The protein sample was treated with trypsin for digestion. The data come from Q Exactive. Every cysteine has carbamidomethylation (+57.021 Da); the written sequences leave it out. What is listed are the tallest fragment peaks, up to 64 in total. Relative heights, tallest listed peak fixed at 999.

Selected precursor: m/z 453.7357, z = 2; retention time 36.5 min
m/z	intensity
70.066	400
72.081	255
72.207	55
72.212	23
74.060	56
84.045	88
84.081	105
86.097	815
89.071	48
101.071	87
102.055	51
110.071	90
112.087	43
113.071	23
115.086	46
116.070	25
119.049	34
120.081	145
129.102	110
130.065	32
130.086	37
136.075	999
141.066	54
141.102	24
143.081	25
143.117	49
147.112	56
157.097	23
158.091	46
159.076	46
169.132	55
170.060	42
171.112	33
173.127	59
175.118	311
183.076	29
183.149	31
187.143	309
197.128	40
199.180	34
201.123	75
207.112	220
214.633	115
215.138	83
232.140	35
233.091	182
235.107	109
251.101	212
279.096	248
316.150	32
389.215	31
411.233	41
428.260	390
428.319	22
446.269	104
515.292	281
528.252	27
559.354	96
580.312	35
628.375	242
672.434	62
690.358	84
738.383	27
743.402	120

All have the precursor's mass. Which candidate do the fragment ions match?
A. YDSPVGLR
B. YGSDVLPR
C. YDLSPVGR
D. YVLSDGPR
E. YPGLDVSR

C, which is YDLSPVGR.

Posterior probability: 99%
Annotated peaks: 70.066 is imm(P), 72.081 is imm(V), 86.097 is imm(L/I), 112.087 is imm(R-NH3), 129.102 is internal VG-CO, 136.075 is imm(Y), 157.097 is internal VG, 158.091 is y1-NH3, 169.132 is internal PV-CO, 173.127 is internal LS-CO, 175.118 is y1, 197.128 is internal PV, 201.123 is internal LS, 214.633 is y4++, 232.140 is y2, 251.101 is a2, 279.096 is b2, 316.150 is internal DLS, 411.233 is y4-NH3, 428.260 is y4, 515.292 is y5, 628.375 is y6, 743.402 is y7